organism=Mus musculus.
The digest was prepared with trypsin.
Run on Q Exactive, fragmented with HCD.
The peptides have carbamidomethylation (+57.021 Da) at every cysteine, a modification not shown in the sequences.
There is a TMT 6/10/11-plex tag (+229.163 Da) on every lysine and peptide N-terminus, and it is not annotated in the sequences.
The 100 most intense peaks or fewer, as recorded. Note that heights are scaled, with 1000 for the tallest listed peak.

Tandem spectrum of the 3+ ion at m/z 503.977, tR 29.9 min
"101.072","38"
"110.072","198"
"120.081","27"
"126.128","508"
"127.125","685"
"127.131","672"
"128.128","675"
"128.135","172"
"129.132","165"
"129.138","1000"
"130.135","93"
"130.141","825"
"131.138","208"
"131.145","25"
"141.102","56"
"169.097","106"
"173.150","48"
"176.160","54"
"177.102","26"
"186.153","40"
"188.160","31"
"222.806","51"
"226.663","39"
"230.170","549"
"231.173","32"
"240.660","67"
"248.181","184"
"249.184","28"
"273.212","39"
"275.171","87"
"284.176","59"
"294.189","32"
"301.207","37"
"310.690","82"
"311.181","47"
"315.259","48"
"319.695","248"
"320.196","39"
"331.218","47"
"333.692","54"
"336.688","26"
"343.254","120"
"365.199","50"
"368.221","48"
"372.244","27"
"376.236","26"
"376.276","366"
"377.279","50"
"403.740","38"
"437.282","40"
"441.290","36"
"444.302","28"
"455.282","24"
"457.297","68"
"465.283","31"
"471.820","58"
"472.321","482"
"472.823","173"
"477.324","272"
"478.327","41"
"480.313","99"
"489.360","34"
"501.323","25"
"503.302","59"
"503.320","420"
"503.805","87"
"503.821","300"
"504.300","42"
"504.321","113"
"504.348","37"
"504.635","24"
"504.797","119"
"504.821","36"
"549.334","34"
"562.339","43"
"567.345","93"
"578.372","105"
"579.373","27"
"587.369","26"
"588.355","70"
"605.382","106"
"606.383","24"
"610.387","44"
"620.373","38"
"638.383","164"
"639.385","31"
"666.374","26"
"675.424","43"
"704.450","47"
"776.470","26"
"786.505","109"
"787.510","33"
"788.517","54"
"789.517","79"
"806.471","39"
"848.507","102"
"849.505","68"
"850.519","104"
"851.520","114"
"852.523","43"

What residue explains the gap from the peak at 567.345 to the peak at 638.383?
The gap amounts to 71.038; the matching residue is alanine (A) at residue mass 71.037.

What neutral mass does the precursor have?
1508.909 Da, which is the difference m/z − 1.00728 multiplied by 3.

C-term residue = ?
The residue is lysine (K).

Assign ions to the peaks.
376.276 = y1 | 477.324 = y2 | 605.382 = y3 | 704.450 = y4 | 343.254 = b1 | 480.313 = b2 | 240.660 = b2(2+) | 567.345 = b3 | 284.176 = b3(2+) | 638.383 = b4 | 319.695 = b4(2+) | 368.221 = b5(2+) | 806.471 = b6 | 403.740 = b6(2+) | 587.369 = y3-H2O | 588.355 = y3-NH3 | 294.189 = y3-H2O(2+) | 549.334 = b3-H2O | 275.171 = b3-H2O(2+) | 620.373 = b4-H2O | 310.690 = b4-H2O(2+) | 315.259 = a1 | 610.387 = a4 | 101.072 = imm. Q | 110.072 = imm. H | 230.170 = tag ion | 126.128 = tag reporter | 127.125 = tag reporter | 127.131 = tag reporter | 128.128 = tag reporter | 128.135 = tag reporter | 129.132 = tag reporter | 129.138 = tag reporter | 130.135 = tag reporter | 130.141 = tag reporter | 131.138 = tag reporter | 131.145 = tag reporter | 231.173 = tag ion+i | 320.196 = b4(2+)+i | 377.279 = y1+i | 478.327 = y2+i | 606.383 = y3+i | 639.385 = b4+i

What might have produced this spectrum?
LHSAPAVQTK, probability 0.99

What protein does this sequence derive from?
Trifunctional enzyme subunit beta, mitochondrial (Hadhb, Q99JY0), residues 33 to 42.